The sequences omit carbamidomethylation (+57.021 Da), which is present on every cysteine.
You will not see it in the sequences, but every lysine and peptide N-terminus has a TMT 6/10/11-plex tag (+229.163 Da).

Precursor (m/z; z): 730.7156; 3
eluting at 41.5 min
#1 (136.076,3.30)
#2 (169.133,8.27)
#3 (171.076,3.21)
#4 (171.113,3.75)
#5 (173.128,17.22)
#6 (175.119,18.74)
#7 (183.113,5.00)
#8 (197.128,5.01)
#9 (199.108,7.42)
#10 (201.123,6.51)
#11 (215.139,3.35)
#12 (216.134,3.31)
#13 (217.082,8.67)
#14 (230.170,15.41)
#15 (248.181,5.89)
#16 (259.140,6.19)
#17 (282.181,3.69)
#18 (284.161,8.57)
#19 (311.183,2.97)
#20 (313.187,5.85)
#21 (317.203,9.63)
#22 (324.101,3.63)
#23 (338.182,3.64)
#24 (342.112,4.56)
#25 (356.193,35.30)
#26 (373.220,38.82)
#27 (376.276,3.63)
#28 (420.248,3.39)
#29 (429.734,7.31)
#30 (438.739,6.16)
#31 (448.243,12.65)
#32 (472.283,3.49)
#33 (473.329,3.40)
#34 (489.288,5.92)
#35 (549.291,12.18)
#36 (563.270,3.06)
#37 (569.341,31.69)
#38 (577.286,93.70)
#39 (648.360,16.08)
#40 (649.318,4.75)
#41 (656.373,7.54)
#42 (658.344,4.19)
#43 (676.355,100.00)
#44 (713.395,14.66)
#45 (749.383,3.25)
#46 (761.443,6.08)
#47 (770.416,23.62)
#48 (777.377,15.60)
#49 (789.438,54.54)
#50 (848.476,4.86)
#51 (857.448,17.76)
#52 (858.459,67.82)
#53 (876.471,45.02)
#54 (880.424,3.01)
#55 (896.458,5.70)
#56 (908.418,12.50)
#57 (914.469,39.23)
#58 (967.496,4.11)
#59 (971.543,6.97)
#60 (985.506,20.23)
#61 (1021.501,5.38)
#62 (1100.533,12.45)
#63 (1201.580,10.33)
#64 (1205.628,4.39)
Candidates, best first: {"SMEVLSITDAGSGGSPVPTR": "99%"}
Theoretical neutral mass: 2189.1201 Da; Mass error: +2.2 ppm; Intensity explained: 88%; Bonds covered: 17 of 19; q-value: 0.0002; Observed mass: 2189.125 Da; Stretches of unproven order: P16-V17, P18-T19
Fragment assignments: PV-CO internal = 169.133 | PT-CO internal = 171.113 | LS-CO internal = 173.128 | y1 = 175.119 | LS-H2O internal = 183.113 | PV internal = 197.128 | PT internal = 199.108 | LS internal = 201.123 | IT internal = 215.139 | TD internal = 217.082 | whole tag = 230.170 | y2-NH3 = 259.140 | SPV internal = 284.161 | b1 = 317.203 | y3-NH3 = 356.193 | y3 = 373.220 | a2 = 420.248 | b2 = 448.243 | a3 = 549.291 | y5 = 569.341 | b3 = 577.286 | a4 = 648.360 | y14-NH3^2+ = 649.318 | y6 = 656.373 | b4-H2O = 658.344 | b4 = 676.355 | y7 = 713.395 | y16-NH3^2+ = 749.383 | a5 = 761.443 | y8 = 770.416 | b5 = 789.438 | a6 = 848.476 | y9 = 857.448 | b6-H2O = 858.459 | b6 = 876.471 | y10-H2O = 896.458 | y10 = 914.469 | y11-H2O = 967.496 | b7-H2O = 971.543 | y11 = 985.506 | y12 = 1100.533 | y13 = 1201.580 | b9 = 1205.628

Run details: In terms of species, the sample is from Rattus norvegicus. Sample conditions: material: whole brain. Digestion protease: trypsin. Acquisition: HCD on Orbitrap Fusion.